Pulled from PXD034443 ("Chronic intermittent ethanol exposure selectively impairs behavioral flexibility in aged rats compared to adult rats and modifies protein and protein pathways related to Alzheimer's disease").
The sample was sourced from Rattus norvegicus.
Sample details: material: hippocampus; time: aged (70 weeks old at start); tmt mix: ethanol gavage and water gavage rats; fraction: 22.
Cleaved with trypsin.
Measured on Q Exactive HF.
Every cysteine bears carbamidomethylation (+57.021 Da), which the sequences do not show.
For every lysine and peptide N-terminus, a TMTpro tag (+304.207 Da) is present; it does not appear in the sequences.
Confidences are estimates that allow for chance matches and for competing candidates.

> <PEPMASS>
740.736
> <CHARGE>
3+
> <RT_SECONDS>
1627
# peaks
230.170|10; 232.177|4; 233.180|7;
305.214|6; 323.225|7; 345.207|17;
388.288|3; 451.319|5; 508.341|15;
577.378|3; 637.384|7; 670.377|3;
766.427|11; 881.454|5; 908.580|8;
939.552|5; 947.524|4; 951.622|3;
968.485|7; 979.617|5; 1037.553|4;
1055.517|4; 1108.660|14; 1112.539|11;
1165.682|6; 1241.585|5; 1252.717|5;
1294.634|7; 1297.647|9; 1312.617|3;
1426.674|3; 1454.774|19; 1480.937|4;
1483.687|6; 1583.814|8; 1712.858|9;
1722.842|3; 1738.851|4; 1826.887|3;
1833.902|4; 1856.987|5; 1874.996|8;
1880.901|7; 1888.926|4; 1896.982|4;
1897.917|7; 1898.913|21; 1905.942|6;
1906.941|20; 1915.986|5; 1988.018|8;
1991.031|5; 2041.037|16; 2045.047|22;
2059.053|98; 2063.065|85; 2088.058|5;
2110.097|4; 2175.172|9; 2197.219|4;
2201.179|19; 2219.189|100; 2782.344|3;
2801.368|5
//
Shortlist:
* KGNAEGSSDEEGK, 0.99
PTMs: only the fixed ones
Calculated mass: 2219.1851 Da
Matched intensity: 23%
Cleavages seen: 12 of 12
From protein: Hepatoma-derived growth factor (Hdgf, Q8VHK7)
Observed mass: 2219.186 Da
Stretches of unproven order: none
Assignments: 305.214: tag ion, 451.319: y1, 508.341: y2, 637.384: y3, 670.377: b8^2, 766.427: y4, 881.454: y5, 908.580: b3, 951.622: a4, 968.485: y6, 979.617: b4, 1055.517: y7, 1108.660: b5, 1112.539: y8, 1165.682: b6, 1241.585: y9, 1252.717: b7, 1312.617: y10, 1426.674: y11, 1454.774: b9, 1483.687: y12, 1583.814: b10, 1712.858: b11